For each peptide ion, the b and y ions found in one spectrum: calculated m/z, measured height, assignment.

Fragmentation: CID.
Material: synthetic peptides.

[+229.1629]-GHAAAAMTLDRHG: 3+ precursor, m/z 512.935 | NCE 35
	213.098		9 y2+
	248.147		36 b3++
	283.666		45 b4++
	299.159		4 y5++
	319.185		100 b5++
	349.683		7 y6++
	354.703		71 b6++
	369.199		13 y3+
	415.203		18 y7++
	420.223		11 b7++
	424.251		20 b2+
	450.721		9 y8++
	470.747		13 b8++
	484.226		33 y4+
	486.240		22 y9++
	495.288		25 b3+
	557.277		4 y11++
	566.325		11 b4+
	584.803		16 b10++
	597.310		33 y5+
	625.807		13 y12++
	637.362		15 b5+
	662.853		33 b11++
	698.358		49 y6+
	708.399		16 b6+
	829.398		22 y7+
	839.440		4 b7+
	900.436		9 y8+
	971.473		5 y9+

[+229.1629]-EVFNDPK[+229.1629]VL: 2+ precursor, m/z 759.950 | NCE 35
	359.213		7 b1+
	458.281		6 b2+
	605.350		4 b3+
	644.869		11 b7++
	685.481		100 y4+
	694.403		24 b8++
	719.393		4 b4+
	800.508		2 y5+
	834.419		96 b5+
	914.551		3 y6+
	931.472		1 b6+
	1061.619		6 y7+
	1160.688		4 y8+

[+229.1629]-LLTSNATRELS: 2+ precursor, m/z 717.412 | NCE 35
	343.254		22 b1+
	456.338		17 b2+
	504.278		2 y4+
	543.827		18 b8++
	557.386		11 b3+
	605.325		3 y5+
	608.348		71 b9++
	644.418		5 b4+
	664.890		100 b10++
	676.362		6 y6+
	758.461		11 b5+
	790.405		6 y7+
	829.498		15 b6+
	877.437		15 y8+
	930.546		8 b7+
	978.485		28 y9+
	1091.569		33 y10+

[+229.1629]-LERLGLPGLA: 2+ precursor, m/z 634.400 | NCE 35
	203.139		5 y2+
	260.160		3 y3+
	343.254		15 b1+
	357.213		57 y4+
	399.755		15 b5++
	456.297		47 b6++
	463.277		5 y9++
	470.297		10 y5+
	472.297		23 b2+
	504.824		25 b7++
	533.335		100 b8++
	589.877		91 b9++
	628.398		6 b3+
	741.482		4 b4+
	796.504		24 y8+
	798.503		15 b5+
	911.588		80 b6+
	925.547		22 y9+
	1065.662		11 b8+

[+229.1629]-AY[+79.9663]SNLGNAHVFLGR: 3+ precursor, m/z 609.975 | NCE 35
	175.119		3 y1+
	232.140		6 y2+
	246.650		2 y4++
	301.207		3 b1+
	345.224		13 y3+
	364.714		29 y6++
	400.232		13 y7++
	457.254		15 y8++
	485.764		32 y9++
	492.293		75 y4+
	542.307		22 y10++
	544.237		16 b2+
	591.361		100 y5+
	619.282		25 b9++
	631.269		9 b3+
	642.844		1 y12++
	668.816		36 b10++
	728.420		48 y6+
	742.350		12 b11++
	745.312		37 b4+
	764.359		4 y13++
	799.457		28 y7+
	827.403		14 b13++
	858.396		18 b5+
	913.500		7 y8+
	915.417		14 b6+
	970.522		13 y9+
	1029.460		10 b7+
	1083.606		5 y10+
	1100.498		20 b8+

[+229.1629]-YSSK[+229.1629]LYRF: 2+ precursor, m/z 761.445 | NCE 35
	322.187		3 y2+
	393.234		12 b1+
	462.781		7 b4++
	478.300		2 y5++
	480.266		5 b2+
	485.251		6 y3+
	519.323		11 b5++
	521.816		5 y6++
	565.332		6 y7++
	567.298		3 b3+
	598.335		8 y4+
	600.855		27 b6++
	678.906		100 b7++
	924.555		7 b4+
	955.593		6 y5+
	1037.640		8 b5+
	1042.625		10 y6+
	1129.657		31 y7+
	1200.703		10 b6+

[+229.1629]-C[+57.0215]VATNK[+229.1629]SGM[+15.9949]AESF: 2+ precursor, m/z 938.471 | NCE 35
	390.201		17 b1+
	453.198		2 y4+
	489.269		14 b2+
	551.276		1 y8++
	560.306		15 b3+
	566.831		17 b6++
	600.233		4 y5+
	610.347		15 b7++
	638.858		16 b8++
	657.255		5 y6+
	658.821		25 y10++
	661.354		11 b4+
	694.340		5 y11++
	712.376		18 b9++
	744.287		1 y7+
	747.894		36 b10++
	775.397		13 b5+
	812.415		100 b11++
	855.931		54 b12++
	1101.545		6 y8+
	1132.655		10 b6+
	1215.588		9 y9+
	1219.687		6 b7+
	1276.708		3 b8+
	1316.635		8 y10+
	1387.672		7 y11+
	1423.744		4 b9+
	1486.741		4 y12+

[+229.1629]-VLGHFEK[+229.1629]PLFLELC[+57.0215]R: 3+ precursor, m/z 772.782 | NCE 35
	318.705		7 b4++
	329.239		26 b1+
	335.150		3 y2+
	345.684		3 y5++
	392.239		3 b5++
	442.323		48 b2+
	448.234		27 y3+
	456.761		9 b6++
	475.760		2 y7++
	499.344		12 b3+
	524.286		13 y8++
	577.276		10 y4+
	635.390		100 b7++
	636.403		29 b4+
	683.916		8 b8++
	690.360		17 y5+
	702.915		72 y9++
	740.458		37 b9++
	783.471		11 b5+
	813.992		19 b10++
	837.429		12 y6+
	840.971		30 y11++
	870.534		31 b11++
	909.500		20 y12++
	912.514		33 b6+
	935.056		49 b12++
	938.011		45 y13++
	950.513		13 y7+
	991.598		6 b13++
	994.553		82 y14++
	1047.566		78 y8+
	1071.613		24 b14++
	1269.772		2 b7+
	1404.823		6 y9+
	1533.866		4 y10+
	1680.934		1 y11+

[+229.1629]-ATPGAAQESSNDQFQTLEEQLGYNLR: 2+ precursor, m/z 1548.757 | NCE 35
	556.329		8 b4+
	565.309		4 y4+
	622.331		22 y5+
	627.366		16 b5+
	698.403		16 b6+
	735.415		15 y6+
	826.462		18 b7+
	863.473		32 y7+
	927.455		4 y15++
	955.505		31 b8+
	992.516		48 y8+
	1042.537		9 b9+
	1121.559		40 y9+
	1129.569		7 b10+
	1200.059		3 y20++
	1234.643		29 y10+
	1235.578		22 y21++
	1243.612		13 b11+
	1299.607		2 y23++
	1335.690		40 y11+
	1358.639		100 b12+
	1398.657		5 y25++
	1463.749		23 y12+
	1486.697		18 b13+
	1610.817		23 y13+
	1633.766		12 b14+
	1738.876		69 y14+
	1761.824		11 b15+
	1853.903		11 y15+
	1862.872		6 b16+
	1967.946		7 y16+
	1975.956		7 b17+

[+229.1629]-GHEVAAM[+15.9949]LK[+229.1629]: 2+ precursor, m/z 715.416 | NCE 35
	287.192		10 b1+
	376.276		43 y1+
	397.722		7 b6++
	424.251		29 b2+
	471.239		3 b7++
	489.360		27 y2+
	527.781		10 b8++
	553.293		68 b3+
	572.323		37 y8++
	636.395		35 y3+
	652.362		100 b4+
	707.432		45 y4+
	723.399		28 b5+
	778.469		46 y5+
	794.436		25 b6+
	877.538		49 y6+
	941.471		13 b7+
	1006.580		14 y7+
	1054.555		21 b8+
	1143.639		9 y8+

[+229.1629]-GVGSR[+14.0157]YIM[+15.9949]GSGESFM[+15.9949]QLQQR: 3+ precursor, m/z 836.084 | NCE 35
	287.192		9 b1+
	303.178		9 y2+
	336.693		3 y5++
	350.719		10 b5++
	386.260		9 b2+
	410.211		3 y6++
	431.236		29 y3+
	432.250		22 b6++
	443.282		6 b3+
	483.745		6 y7++
	488.793		15 b7++
	527.261		8 y8++
	530.314		19 b4+
	544.320		24 y4+
	562.310		12 b8++
	590.821		32 b9++
	591.782		23 y9++
	620.293		14 y10++
	634.337		19 b10++
	662.848		12 b11++
	663.809		4 y11++
	672.379		39 y5+
	692.320		7 y12++
	700.430		5 b5+
	727.369		100 b12++
	765.837		31 y13++
	770.885		53 b13++
	819.414		88 y6+
	822.379		23 y14++
	844.419		31 b14++
	863.494		4 b6+
	903.911		20 y15++
	917.937		21 b15++
	966.483		17 y7+
	976.578		10 b7+
	981.966		29 b16++
	988.969		5 y16++
	1032.485		5 y17++
	1038.508		34 b17++
	1053.515		51 y8+
	1060.996		10 y18++
	1102.537		13 b18++
	1110.530		20 y19++
	1166.567		35 b19++
	1180.635		6 b9+
	1182.557		7 y9+
	1239.579		18 y10+
	1267.667		5 b10+
	1324.688		3 b11+
	1326.611		4 y11+
	1383.632		10 y12+
	1453.731		4 b12+
	1530.667		3 y13+
	1643.752		2 y14+

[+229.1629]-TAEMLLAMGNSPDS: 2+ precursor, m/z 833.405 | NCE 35
	318.130		36 y3+
	402.255		3 b2+
	405.162		19 y4+
	519.205		3 y5+
	531.298		7 b3+
	576.226		47 y6+
	662.338		12 b4+
	707.266		83 y7+
	775.422		27 b5+
	778.304		69 y8+
	888.506		68 b6+
	891.388		19 y9+
	959.543		100 b7+
	1004.472		7 y10+
	1090.584		97 b8+
	1135.512		3 y11+
	1147.605		12 b9+
	1261.648		25 b10+
	1264.555		2 y12+
	1348.680		53 b11+

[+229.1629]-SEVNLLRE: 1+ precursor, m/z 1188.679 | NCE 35
	417.246		3 y3+
	446.245		14 b2+
	530.330		5 y4+
	545.313		15 b3+
	644.373		5 y5+
	659.356		44 b4+
	743.441		59 y6+
	772.440		61 b5+
	872.484		16 y7+
	885.524		66 b6+
	1041.625		100 b7+